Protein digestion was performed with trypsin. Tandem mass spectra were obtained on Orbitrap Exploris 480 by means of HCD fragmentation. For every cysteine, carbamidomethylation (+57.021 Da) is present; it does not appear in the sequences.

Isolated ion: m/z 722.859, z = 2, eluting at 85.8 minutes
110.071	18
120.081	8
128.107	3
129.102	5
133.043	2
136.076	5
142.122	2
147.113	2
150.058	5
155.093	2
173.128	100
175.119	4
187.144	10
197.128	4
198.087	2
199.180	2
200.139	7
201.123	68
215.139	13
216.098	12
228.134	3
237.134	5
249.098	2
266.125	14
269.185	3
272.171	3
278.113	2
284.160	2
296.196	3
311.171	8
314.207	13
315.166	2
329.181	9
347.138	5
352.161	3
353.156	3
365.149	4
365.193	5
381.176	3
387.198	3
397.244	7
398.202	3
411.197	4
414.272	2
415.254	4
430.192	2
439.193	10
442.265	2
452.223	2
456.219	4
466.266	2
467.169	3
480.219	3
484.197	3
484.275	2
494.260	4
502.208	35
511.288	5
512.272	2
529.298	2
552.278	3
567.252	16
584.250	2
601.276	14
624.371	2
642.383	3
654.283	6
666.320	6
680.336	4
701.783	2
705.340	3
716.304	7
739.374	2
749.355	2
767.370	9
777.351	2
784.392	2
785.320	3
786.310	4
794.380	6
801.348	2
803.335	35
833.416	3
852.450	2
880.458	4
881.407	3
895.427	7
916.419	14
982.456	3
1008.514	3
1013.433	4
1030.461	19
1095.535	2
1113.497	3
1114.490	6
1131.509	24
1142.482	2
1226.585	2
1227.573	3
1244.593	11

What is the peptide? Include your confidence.
SILTNISDVHQSM
Posterior probability: 0.99
Other candidates: nothing close

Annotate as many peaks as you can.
{"y1": 150.058, "y3": 365.149, "y4": 502.208, "y5": 601.276, "y6": 716.304, "y7": 803.335, "y8": 916.419, "y9": 1030.461, "y10": 1131.509, "y11": 1244.593, "b2": 201.123, "b3": 314.207, "b4": 415.254, "b5": 529.298, "b6": 642.383, "y3-18": 347.138, "y4-18": 484.197, "y5-17": 584.250, "y7-18": 785.320, "y7-17": 786.310, "y9-17": 1013.433, "y10-18": 1113.497, "y10-17": 1114.490, "y11-18": 1226.585, "y11-17": 1227.573, "b3-18": 296.196, "b4-18": 397.244, "b5-18": 511.288, "b5-17": 512.272, "b6-18": 624.371, "a2": 173.128, "internal LT-28": 187.144, "internal LT-18": 197.128, "internal TN-18": 198.087, "internal NI-28": 200.139, "internal LT": 215.139, "internal TN": 216.098, "internal NI": 228.134, "internal VH": 237.134, "internal HQ": 266.125, "internal LTN-18": 311.171, "internal NIS": 315.166, "internal LTN": 329.181, "internal DVH": 352.161, "internal HQS": 353.156, "internal VHQ": 365.193, "internal NISD": 430.192, "internal SDVH": 439.193, "internal ILTN": 442.265, "internal VHQS": 452.223, "internal DVHQ": 480.219, "imm. H": 110.071}

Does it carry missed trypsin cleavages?
No site was missed.

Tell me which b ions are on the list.
b2, b3, b4, b5 and b6.

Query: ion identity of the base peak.
m/z 173.128 is identified as a2, representing the first 2 residues (SI), charge 1+, minus CO.